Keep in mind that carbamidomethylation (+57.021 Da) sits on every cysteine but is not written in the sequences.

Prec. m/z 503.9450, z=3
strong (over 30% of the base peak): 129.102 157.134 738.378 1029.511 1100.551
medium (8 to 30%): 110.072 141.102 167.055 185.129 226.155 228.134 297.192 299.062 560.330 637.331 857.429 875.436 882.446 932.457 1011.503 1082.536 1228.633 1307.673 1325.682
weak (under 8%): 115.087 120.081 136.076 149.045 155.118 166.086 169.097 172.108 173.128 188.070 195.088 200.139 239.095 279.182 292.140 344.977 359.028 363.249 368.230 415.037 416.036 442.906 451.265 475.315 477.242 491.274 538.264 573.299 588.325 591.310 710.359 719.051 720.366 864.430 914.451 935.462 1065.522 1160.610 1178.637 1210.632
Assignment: IAPKAPGHTVRSEF - high
Modifications: none
Theoretical neutral mass: 1508.8100 Da
Intensity explained: 67%
Bonds covered: 10 of 13
Cleavage: one end was not made by the enzyme
Order taken from the database: I1-A2, R11-E13
Peak annotations: 110.07 = H immonium, 120.08 = F immonium, 141.10 = internal-AP-CO, 157.13 = a2, 166.09 = y1, 169.10 = internal-AP, 185.13 = b2, 195.09 = internal-GH, 200.14 = internal-KA, 226.16 = internal-PK, 292.14 = internal-PGH, 297.19 = internal-APK, 368.23 = internal-APKA, 451.27 = internal-PKAPG, 538.26 = y4, 588.33 = internal-PKAPGH, 637.33 = y5, 720.37 = y6-H2O, 738.38 = y6, 857.43 = y7-H2O, 875.44 = y7, 914.45 = y8-H2O, 932.46 = y8, 1011.50 = y9-H2O, 1029.51 = y9, 1082.54 = y10-H2O, 1100.55 = y10, 1210.63 = y11-H2O, 1228.63 = y11, 1307.67 = y12-H2O

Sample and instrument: The specimen is from Pseudomonas aeruginosa PAO1. Conditions of this sample: strain: MPAO1; extract: in-gel protease digest. Peptides were generated by digestion with chymotrypsin. The experiment used Q Exactive HF as its mass spectrometer.